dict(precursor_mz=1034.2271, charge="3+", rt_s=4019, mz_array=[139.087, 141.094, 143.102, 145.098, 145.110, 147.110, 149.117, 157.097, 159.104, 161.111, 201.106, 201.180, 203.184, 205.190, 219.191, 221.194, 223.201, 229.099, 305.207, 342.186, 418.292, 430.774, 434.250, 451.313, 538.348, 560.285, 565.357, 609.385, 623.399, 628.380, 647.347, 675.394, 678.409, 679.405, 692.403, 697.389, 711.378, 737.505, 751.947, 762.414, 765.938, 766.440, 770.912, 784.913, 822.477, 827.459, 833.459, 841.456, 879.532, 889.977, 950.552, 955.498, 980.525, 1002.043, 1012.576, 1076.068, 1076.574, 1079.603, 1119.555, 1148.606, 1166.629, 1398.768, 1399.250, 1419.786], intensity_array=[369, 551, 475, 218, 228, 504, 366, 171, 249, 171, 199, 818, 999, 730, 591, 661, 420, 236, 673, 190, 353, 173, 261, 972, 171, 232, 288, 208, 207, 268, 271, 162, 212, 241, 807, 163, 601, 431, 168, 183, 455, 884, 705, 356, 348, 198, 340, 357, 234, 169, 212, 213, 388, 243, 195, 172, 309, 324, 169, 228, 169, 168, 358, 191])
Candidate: [iTRAQ8plex]-K[iTRAQ8plex]IEFEQFLPMLQAISNNK[iTRAQ8plex] and a potassium ion in place of a proton (+37.956 Da), position not fixed by the fragments (90%)
Neutral mass: 3099.659 Da
Marked peaks:
| m/z | ion |
|---|---|
| 451.31 | y1 |
| 766.44 | y4 |
| 305.21 | tag ion |
| 711.38 | b6^2+ |
| 737.51 | b1 |
| 841.46 | b8^2+ |
| 784.91 | b7^2+ |
| 1076.57 | b12^2+ iso1 |
| 565.36 | y2 |
| 647.35 | b5^2+ |
| 679.41 | y3 |
| 955.50 | b10^2+ |
| 950.55 | y6 |
| 1419.79 | y10 |
| 1076.07 | b12^2+ |
| 889.98 | b9^2+ |

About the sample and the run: The sample material stems from Sus scrofa domesticus. Muscle lysed in SDS/urea buffer with PMSF, reduced with TCEP, alkylated with iodoacetamide, trypsin digested, iTRAQ 8-plex labelled, pooled and fractionated; nano-LC-MS/MS on an Orbitrap instrument. Conditions of this sample: run type: fraction series; strain: Duroc x Landrace x Large White crossbred; material: longissimus dorsi skeletal muscle; multiplexed diets: control (1.31% lysine), lysine deficiency (0.83% lysine), lysine rescue, pooled reference; fraction: 12. Enzymatic digestion was performed using trypsin. Instrument: Orbitrap Fusion, HCD.